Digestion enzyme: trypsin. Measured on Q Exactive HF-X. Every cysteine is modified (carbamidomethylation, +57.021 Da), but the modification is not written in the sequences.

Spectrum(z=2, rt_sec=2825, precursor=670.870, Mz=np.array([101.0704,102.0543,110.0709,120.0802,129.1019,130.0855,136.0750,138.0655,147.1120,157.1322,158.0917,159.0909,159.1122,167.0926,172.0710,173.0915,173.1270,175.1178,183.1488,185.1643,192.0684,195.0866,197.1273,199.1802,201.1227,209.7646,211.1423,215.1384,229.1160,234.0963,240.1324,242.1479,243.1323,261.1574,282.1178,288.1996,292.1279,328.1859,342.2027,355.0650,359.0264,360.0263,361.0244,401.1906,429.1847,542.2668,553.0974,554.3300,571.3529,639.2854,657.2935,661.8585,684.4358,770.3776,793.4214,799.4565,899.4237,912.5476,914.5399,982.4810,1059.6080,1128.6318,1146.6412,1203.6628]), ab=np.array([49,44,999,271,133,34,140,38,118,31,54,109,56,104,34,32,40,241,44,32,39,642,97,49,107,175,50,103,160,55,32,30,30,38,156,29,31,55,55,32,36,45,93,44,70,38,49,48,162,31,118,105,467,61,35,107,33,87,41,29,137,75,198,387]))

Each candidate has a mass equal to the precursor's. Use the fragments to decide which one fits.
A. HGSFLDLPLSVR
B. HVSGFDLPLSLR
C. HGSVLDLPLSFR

Best fit: A
How many b and y ions match? 14 for A, 3 for B and 6 for C.

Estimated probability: 0.99
Annotated peaks:
mz,ion
110.07,immonium H
120.08,immonium F
158.09,y1-NH3
167.09,a2
173.13,int. LS-CO
175.12,y1
183.15,int. LP-CO
195.09,b2
201.12,int. LS
211.14,int. LP
229.12,int. LD
261.16,int. FL
282.12,b3
292.13,int. GSF
342.20,int. LDL
401.19,a4
429.18,b4
542.27,b5
554.33,y5-NH3
571.35,y5
639.29,b6-H2O
657.29,b6
661.86,parent-H2O++
684.44,y6
770.38,b7
799.46,y7
912.55,y8
1059.61,y9
1128.63,y10-H2O
1146.64,y10
1203.66,y11